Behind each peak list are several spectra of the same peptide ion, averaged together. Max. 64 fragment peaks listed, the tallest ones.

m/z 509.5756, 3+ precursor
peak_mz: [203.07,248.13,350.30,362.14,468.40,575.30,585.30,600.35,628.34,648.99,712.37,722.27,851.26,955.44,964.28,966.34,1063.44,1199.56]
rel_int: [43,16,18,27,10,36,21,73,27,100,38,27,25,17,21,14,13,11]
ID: ETPDEGWHELVSK
Probability: 0.90
Modified residues: none
Elemental formula: C67H99N17O24
Monoisotopic mass: 1525.7049 Da
Intensity explained: 67%
Stretches of unproven order: E1-T2, G6-W7, E9-K13
Marked peaks:
203.07,a2
362.14,y9(3+)
575.30,y5
600.35,y10(2+)
648.99,y11(2+)
712.37,y6
955.44,y8
1063.44,b9-H2O
1199.56,y10

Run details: Taxon: Zea mays. Peptides were fragmented with HCD. Fragments were measured at unit resolution, so match them within 0.5 m/z.